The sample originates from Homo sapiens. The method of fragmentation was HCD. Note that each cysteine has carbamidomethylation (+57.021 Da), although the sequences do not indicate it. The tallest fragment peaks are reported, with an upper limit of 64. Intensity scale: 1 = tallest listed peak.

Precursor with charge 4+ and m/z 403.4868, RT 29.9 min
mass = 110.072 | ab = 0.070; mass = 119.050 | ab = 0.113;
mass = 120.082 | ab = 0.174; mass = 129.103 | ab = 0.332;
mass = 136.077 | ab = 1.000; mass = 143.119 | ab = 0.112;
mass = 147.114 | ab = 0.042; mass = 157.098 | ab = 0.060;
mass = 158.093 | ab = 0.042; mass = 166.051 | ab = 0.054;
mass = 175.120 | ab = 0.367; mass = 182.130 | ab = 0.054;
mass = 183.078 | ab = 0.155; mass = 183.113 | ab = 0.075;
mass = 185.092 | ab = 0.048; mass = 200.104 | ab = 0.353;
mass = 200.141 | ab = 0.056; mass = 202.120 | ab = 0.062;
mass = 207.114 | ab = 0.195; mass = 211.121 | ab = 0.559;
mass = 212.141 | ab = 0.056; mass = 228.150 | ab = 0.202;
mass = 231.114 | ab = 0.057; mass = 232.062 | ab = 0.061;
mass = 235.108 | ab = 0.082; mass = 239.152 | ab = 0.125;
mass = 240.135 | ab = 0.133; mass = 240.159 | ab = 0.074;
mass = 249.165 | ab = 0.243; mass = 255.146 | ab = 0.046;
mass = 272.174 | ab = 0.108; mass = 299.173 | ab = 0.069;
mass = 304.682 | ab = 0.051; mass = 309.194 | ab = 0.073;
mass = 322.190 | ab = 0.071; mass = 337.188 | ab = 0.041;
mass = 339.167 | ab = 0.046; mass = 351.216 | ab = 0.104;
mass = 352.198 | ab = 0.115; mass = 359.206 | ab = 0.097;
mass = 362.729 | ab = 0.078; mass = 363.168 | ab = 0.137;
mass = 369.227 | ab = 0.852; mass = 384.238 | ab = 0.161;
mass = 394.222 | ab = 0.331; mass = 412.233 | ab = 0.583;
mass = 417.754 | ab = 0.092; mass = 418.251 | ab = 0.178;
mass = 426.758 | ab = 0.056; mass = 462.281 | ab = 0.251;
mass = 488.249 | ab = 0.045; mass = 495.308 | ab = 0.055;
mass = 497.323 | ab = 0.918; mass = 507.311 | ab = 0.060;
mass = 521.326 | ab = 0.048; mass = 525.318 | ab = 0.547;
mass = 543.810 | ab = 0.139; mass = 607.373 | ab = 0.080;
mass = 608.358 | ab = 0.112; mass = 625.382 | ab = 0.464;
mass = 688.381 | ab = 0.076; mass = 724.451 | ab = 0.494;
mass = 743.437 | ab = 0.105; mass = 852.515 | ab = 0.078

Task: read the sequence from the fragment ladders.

Precursor (4+) at m/z 403.4868: neutral mass 1609.918 Da.

y ions: C-terminus first, starting mass water plus a proton (19.018):
y1 175.120: +156.102 = R
y2 272.174: +97.054 = P
y3 369.227: +97.053 = P
y4 497.323: +128.096 = K
y5 625.382: +128.059 = Q
y6 724.451: +99.069 = V
y7 852.515: +128.064 = Q
Remainder from the last y ion to MH+: 758.41 = an unread stretch

b-ion series, N-terminus onward, starting at 1.007 (a proton):
b2 228.150: +227.143 = maybe A + R, or L/I + N, or Q + V; order not shown
b4 412.233: +184.083 = maybe P + S; order not shown
b5 525.318: +113.085 = L/I
b6 688.381: +163.063 = Y

Given the precursor mass, the b ion at 688.381 and the y ion at 852.515 break bonds that are 71.04 apart: A

These steps get as far as [227.143 Da][184.083 Da]LYAQVQKPPR, leaving the gaps open. L = Leu or Ile.

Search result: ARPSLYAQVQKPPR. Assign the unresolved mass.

The gap of 227.143 is AR, calculated 227.138.
The gap of 184.083 is PS, calculated 184.085.
Whole peptide: calculated 1609.905 Da, measured 1609.918.

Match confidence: very high
Matched peaks:
136.077 → imm Y
157.098 → internal-PS-CO
158.093 → y1-NH3
175.120 → y1
185.092 → internal-PS
200.104 → internal-AQ
207.114 → internal-YA-CO
211.121 → b2-NH3
228.150 → b2
235.108 → internal-YA
249.165 → y4++
255.146 → y2-NH3
272.174 → y2
299.173 → internal-AQV
304.682 → y5-NH3++
351.216 → y3-H2O
352.198 → y3-NH3
362.729 → y6++
363.168 → internal-YAQ
369.227 → y3
384.238 → a4
394.222 → b4-H2O
412.233 → b4
426.758 → y7++
462.281 → y8++
497.323 → y4
507.311 → b5-H2O
525.318 → b5
543.810 → y9++
608.358 → y5-NH3
625.382 → y5
688.381 → b6
724.451 → y6
852.515 → y7